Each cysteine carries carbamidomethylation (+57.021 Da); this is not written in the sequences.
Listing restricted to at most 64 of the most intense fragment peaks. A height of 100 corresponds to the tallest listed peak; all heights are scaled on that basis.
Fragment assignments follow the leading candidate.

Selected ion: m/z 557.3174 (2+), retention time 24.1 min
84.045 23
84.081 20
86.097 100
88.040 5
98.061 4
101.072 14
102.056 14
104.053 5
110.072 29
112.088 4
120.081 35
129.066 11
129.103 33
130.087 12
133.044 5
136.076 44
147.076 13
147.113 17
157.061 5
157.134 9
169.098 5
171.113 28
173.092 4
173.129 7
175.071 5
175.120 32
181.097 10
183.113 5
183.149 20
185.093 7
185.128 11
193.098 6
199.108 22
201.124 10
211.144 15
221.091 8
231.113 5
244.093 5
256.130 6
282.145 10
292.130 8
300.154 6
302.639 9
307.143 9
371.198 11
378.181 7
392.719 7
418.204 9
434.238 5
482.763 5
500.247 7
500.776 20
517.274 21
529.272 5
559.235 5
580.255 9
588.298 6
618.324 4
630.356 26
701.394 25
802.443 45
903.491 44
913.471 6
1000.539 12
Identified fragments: 175.120 -> y1; 418.204 -> y3; 517.274 -> y4; 630.356 -> y5; 701.394 -> y6; 802.443 -> y7; 903.491 -> y8; 1000.539 -> y9; 500.776 -> y9 2+; 211.144 -> b2; 500.247 -> y4-NH3; 392.719 -> y7-H2O 2+; 183.149 -> a2; 157.134 -> AL-CO internal; 171.113 -> PT-CO internal; 173.092 -> TA internal; 181.097 -> PT-H2O internal; 185.128 -> AL internal; 199.108 -> PT internal; 244.093 -> NE internal; 282.145 -> PTT-H2O internal; 300.154 -> PTT internal; 84.045 -> imm(E-H2O); 86.097 -> imm(L/I); 102.056 -> imm(E); 112.088 -> imm(R-NH3)
Peptide call: IPTTALVNER [almost certain, 99%]
Molecular formula: C48H84N14O16
Monoisotopic mass: 1112.6190 Da
Precursor error: +1.1 ppm
Share of listed intensity explained: 57%
Bond coverage: 8 of 9
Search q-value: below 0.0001
Species: Echinococcus multilocularis
Neutral mass: 1112.620 Da
Residues whose order the peaks leave open: N8-E9

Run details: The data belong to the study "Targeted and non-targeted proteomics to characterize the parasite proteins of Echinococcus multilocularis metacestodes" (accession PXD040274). Species of origin: Echinococcus multilocularis. Experimental condition: material: metacestode vesicle tissue; method: nanoLC C18, Q Exactive, data-dependent label-free. The peptides come from proteins digested with trypsin. Fragmentation: HCD.